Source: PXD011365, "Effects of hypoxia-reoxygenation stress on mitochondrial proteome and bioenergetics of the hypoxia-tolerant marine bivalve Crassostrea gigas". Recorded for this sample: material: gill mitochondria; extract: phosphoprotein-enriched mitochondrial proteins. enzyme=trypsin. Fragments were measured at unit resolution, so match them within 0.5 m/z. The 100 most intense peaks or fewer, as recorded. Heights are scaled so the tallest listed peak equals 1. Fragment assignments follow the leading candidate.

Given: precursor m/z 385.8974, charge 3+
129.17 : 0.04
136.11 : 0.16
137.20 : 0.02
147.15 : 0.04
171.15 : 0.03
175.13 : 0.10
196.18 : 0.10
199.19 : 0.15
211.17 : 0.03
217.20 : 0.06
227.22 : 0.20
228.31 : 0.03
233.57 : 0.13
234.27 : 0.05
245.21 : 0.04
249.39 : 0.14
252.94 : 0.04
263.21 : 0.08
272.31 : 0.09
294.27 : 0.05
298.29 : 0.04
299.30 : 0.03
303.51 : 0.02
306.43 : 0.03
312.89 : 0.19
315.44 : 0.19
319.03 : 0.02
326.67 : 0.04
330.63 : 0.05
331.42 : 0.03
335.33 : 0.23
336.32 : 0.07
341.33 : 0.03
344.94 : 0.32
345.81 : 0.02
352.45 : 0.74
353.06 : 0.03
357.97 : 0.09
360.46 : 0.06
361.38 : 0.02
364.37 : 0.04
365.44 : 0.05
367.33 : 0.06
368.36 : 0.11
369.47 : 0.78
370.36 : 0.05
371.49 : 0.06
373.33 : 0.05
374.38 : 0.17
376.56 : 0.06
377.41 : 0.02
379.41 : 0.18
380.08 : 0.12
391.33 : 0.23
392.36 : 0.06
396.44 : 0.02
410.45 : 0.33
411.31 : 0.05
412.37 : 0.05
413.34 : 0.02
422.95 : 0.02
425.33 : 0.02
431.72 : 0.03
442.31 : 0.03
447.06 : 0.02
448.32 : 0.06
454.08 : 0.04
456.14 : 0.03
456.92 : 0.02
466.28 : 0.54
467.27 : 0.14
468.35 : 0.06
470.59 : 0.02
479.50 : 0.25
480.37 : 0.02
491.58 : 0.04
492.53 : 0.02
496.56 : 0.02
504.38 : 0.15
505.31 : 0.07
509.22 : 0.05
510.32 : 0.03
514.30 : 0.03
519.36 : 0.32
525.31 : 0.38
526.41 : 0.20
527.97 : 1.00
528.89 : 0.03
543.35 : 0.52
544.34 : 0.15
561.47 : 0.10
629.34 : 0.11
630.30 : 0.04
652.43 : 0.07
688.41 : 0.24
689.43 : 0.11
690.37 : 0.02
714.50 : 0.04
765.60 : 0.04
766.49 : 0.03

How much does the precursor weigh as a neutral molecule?
1154.670 Da. Working: subtract the proton mass 1.00728 from the m/z, then multiply by 3.

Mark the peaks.
- y1, 147.15
- y3++, 196.18
- b2, 199.19
- y2, 294.27
- y9+++, 352.45
- y6++, 357.97
- b7-H2O++ or y3-NH3, 374.38
- precursor-H2O+++, 380.08
- y3, 391.33
- y3 isotope, 392.36
- b4, 442.31
- y8++, 479.50
- y4, 504.38
- y9++, 527.97
- b6, 652.43
- y6, 714.50
- b7, 765.60

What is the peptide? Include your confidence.
TPDKPILPFK, 99%

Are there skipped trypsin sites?
No missed cleavages.

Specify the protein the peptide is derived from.
Glutamate receptor U1 (CGI_10003728, K1RDQ6), residues 304 to 313 (other genes whose proteins hold it: 1).

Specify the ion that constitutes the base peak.
Peak m/z 527.97 -> y9++: the last 9 residues (PDKPILPFK), charge 2+.

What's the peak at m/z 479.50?
m/z 479.50, ion y8++, the last 8 residues (DKPILPFK), charge 2+.